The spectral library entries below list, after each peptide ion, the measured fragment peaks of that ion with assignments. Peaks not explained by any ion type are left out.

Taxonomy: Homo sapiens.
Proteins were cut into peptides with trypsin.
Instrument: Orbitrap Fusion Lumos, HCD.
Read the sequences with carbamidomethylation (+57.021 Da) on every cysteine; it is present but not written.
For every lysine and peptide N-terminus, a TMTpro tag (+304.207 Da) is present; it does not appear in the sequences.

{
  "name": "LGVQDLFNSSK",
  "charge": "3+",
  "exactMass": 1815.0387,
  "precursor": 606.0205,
  "mz": [120.0809, 174.0873, 202.0821, 244.0927, 262.1186, 305.2144, 343.1611, 361.2120, 361.7038, 390.3037, 400.1827, 418.2989, 451.3202, 475.3203, 520.3422, 538.3523, 546.3937, 574.3887, 625.3840, 702.4471, 721.4156, 722.4009, 739.4268, 800.4480, 817.4736, 868.4809, 869.4691, 886.4945, 902.5629, 930.5573, 1049.6327, 1077.6249],
  "i": [27, 2, 3, 19, 6, 5, 2, 3, 2, 2, 2, 14, 28, 25, 2, 29, 5, 47, 27, 10, 5, 11, 28, 3, 100, 2, 7, 10, 4, 29, 3, 5],
  "label": ["immonium F", "internal-NS-CO", "internal-NS", "internal-QD", "internal-FN", "cleaved tag", "internal-VQD", "y4-H2O(2+)", "y4-NH3(2+)", "a1", "internal-GVQD", "b1", "y1", "b2", "y2-H2O", "y2", "a3", "b3", "y3", "b4", "y4-H2O", "y4-NH3", "y4", "b5-NH3", "b5", "y5-H2O", "y5-NH3", "y5", "a6", "b6", "a7", "b7"]
}
Confidence: 0.99

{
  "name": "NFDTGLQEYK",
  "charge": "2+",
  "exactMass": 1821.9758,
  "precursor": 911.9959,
  "mz": [305.2144, 419.2577, 451.3208, 538.3311, 614.3833, 681.3537, 743.4258, 782.4003, 839.4233, 854.4583, 871.4835, 924.5099, 952.5068, 1080.5599, 1142.6381, 1143.6388, 1209.6063],
  "i": [49, 66, 98, 24, 79, 100, 48, 31, 59, 19, 30, 22, 68, 26, 56, 69, 32],
  "label": ["cleaved tag", "b1", "y1", "a2", "y2", "b3", "y3", "b4", "b5", "y4-NH3", "y4", "a6", "b6", "b7", "y7", "y7 13C", "b8"]
}
Confidence: 0.99